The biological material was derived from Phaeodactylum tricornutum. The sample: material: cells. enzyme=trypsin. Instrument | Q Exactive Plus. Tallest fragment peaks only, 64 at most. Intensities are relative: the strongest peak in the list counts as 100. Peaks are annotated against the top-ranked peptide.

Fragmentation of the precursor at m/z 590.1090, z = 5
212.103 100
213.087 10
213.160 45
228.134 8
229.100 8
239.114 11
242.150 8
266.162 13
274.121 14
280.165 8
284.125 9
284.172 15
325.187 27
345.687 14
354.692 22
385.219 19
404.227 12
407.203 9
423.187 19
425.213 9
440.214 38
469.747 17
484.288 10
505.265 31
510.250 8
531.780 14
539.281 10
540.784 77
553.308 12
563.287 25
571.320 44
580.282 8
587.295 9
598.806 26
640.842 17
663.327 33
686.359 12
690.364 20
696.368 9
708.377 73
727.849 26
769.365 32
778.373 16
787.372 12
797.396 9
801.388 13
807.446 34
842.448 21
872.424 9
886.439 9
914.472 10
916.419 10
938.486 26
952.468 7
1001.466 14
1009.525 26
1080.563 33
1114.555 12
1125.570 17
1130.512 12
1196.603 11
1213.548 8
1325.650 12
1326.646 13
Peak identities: int PN (212.103), y10 2+ (540.784), y6 (708.377), b2 (213.160), y5 (571.320), int PNLD (440.214), y7 (807.446), y10 (1080.563), y9 2+ (505.265), int IPN (325.187), y9 (1009.525), y8 (938.486), y6 2+ (354.692), y6-H2O (690.364), y3 (385.219), y8 2+ (469.747), y12 2+ (640.842), y2 (284.172), y6-H2O 2+ (345.687), y10-H2O 2+ (531.780), int AAM (274.121), y2-H2O (266.162), y5-H2O (553.308), y7 2+ (404.227), int TH (239.114), y4 (484.288), int PNLDV (539.281), int HSVT (425.213), int PAD (284.125), b13-NH3 2+ (696.368), int NL (228.134), int VAA (242.150)
Matches:
1. VIPNLDVFRPADAEETVAAMVHSVTHK | high, 90%
Modifications: none; Chemical formula: C130H208N36O40S; Calculated monoisotopic mass: 2945.5069 Da; Mass error: +0.6 ppm; Cleavages seen: 11 of 26; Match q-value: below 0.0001; Organism: Phaeodactylum tricornutum; Measured neutral mass: 2945.509 Da; Order not fixed by the main ion series: V1-I2, P3-E15, T16-V17, H26-K27